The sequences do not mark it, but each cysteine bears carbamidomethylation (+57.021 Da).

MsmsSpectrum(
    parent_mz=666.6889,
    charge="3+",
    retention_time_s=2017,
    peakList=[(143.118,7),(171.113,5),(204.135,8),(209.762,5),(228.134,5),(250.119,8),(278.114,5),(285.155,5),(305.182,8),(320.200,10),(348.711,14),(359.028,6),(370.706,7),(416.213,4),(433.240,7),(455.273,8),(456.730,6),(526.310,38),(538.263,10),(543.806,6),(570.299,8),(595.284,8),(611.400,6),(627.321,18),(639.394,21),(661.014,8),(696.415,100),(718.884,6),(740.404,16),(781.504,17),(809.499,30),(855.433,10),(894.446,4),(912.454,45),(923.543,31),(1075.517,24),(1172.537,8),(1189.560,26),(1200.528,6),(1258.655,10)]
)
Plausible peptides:
#1 RGAVAALGINYGDLGHQTGK (high, 99%)
Calculated monoisotopic mass: 1997.0443 Da
Precursor mass error: +0.3 ppm
Share of listed intensity explained: 96%
Bonds covered: 14 of 19
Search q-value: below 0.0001
Source protein: ABC transporter substrate-binding protein (H16_A1399, Q0KBT6)
Residues: 255-274
Taxon: Cupriavidus necator
Stretches of unproven order: R1-A5, G19-K20
Fragment matches:
204.135 y2
305.182 y3
433.240 y4
570.299 y5
627.321 y6
740.404 y7
370.706 y7 2+
855.433 y8
912.454 y9
456.730 y9 2+
1075.517 y10
538.263 y10 2+
1189.560 y11
595.284 y11 2+
455.273 b5
526.310 b6
639.394 b7
320.200 b7 2+
696.415 b8
348.711 b8 2+
809.499 b9
923.543 b10
543.806 b11 2+
1258.655 b13
416.213 y4-NH3
894.446 y9-H2O
1172.537 y11-NH3
611.400 a7
781.504 a9
661.014 precursor-NH3 3+
143.118 int(AV-CO)
171.113 int(AV)
228.134 int(IN)
250.119 int(NY-CO)
278.114 int(NY)
285.155 int(GIN)

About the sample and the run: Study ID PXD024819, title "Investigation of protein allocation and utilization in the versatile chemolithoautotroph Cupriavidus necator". The biological source of the sample is Cupriavidus necator H16. The study asks how the chemolithoautotroph Cupriavidus necator H16 allocates its proteome across growth conditions. Cells were grown in chemostats limited by fructose, formate, succinate or ammonium, with the dilution (growth) rate raised stepwise from 0.05 to 0.25 per hour. Steady-state proteomes were quantified label-free and used to constrain a resource balance analysis model. The sample: strain: H16 (DSM 428); genome: GCA_000009285.2; material: whole cells; setting: chemostat steady state; medium: minimal medium, ammonium limitation (fructose carbon source); dilution rate: 0.20 per hour. Cleaved with trypsin. The instrument was Q Exactive HF, and the fragmentation method was HCD.